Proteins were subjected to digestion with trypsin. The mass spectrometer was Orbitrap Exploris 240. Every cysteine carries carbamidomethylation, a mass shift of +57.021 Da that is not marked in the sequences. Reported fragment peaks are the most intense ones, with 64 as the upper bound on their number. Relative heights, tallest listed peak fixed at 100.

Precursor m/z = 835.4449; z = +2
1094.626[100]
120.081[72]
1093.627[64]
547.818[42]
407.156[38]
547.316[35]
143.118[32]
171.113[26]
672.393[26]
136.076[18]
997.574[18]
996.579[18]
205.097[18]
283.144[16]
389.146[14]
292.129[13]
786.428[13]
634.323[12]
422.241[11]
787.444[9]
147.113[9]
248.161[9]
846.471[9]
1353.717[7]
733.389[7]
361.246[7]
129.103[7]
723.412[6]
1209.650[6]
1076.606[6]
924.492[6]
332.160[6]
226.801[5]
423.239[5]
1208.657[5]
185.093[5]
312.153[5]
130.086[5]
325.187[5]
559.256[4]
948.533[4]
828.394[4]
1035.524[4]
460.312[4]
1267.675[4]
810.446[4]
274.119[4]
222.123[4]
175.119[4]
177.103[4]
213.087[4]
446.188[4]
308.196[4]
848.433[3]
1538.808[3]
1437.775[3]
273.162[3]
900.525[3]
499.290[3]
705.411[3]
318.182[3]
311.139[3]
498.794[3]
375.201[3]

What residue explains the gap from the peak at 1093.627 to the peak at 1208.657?
The match is aspartate (D): gap 115.030, residue mass 115.027.

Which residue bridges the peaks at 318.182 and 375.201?
Taking the difference yields 57.019, in agreement with glycine (G), residue mass 57.021.

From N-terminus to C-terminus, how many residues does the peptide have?
Length: 16 residues.

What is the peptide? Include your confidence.
AVFGSDPPINPDVLTK [99%]

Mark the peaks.
m/z 147.113: y1+ +K
m/z 248.161: y2+ +T
m/z 361.246: y3+ +L
m/z 460.312: y4+ +V
m/z 672.393: y6+ +PD
m/z 786.428: y7+ +N
m/z 996.579: y9+ +PI
m/z 498.794: y9++
m/z 1093.627: y10+ +P
m/z 547.316: y10++
m/z 1208.657: y11+ +D
m/z 171.113: b2+ +AV
m/z 318.182: b3+ +F
m/z 375.201: b4+ +G
m/z 129.103: y1-H2O+
m/z 130.086: y1-NH3+
m/z 1076.606: y10-NH3+
m/z 559.256: b6-H2O+
m/z 143.118: a2+
m/z 177.103: FG-CO internal
m/z 185.093: DP-CO internal
m/z 205.097: FG internal
m/z 213.087: DP internal
m/z 274.119: FGS-H2O internal
m/z 292.129: FGS internal
m/z 308.196: PPI internal
m/z 312.153: PDV internal
m/z 325.187: PIN internal
m/z 407.156: FGSD internal
m/z 422.241: PPIN internal
m/z 634.323: PPINPD internal
m/z 120.081: imm F
m/z 547.818: y10++ M+1
m/z 997.574: y9+ M+1

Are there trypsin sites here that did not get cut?
There are none.

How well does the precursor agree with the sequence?
Referenced to the computed m/z of 835.4434, the error is +1.8 ppm.